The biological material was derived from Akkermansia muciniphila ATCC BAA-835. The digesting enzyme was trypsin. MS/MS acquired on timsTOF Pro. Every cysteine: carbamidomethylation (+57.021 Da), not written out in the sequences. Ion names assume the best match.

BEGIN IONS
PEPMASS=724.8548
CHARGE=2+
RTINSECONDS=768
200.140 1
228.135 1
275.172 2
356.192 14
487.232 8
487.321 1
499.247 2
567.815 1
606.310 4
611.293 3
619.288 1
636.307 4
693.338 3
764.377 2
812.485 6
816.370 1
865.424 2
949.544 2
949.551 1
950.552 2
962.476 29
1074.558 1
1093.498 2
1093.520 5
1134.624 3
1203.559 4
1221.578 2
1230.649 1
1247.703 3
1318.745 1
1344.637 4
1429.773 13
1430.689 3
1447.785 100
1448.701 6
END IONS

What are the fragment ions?
200.140 a2 | 228.135 b2 | 356.192 b3 | 487.232 b4 | 606.310 y6 | 611.293 y12^2 | 693.338 y7 | 764.377 y8 | 865.424 y9 | 962.476 y10 | 1093.520 y11 | 1203.559 y12-18 | 1221.578 y12 | 1448.701 precursor

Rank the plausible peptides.
NIQMPTASSSGEVK 0.99
Further peaks fit a co-eluting peptide: EALGQHPVEIVGAK, 2+, precursor 724.40. Ions: 275.172 y3 | 487.321 y5 | 499.247 b5 | 636.307 b6 | 812.485 y8 | 949.544 y9 | 1074.558 b10 | 1134.624 y11 | 1230.649 b12 | 1247.703 y12 | 1318.745 y13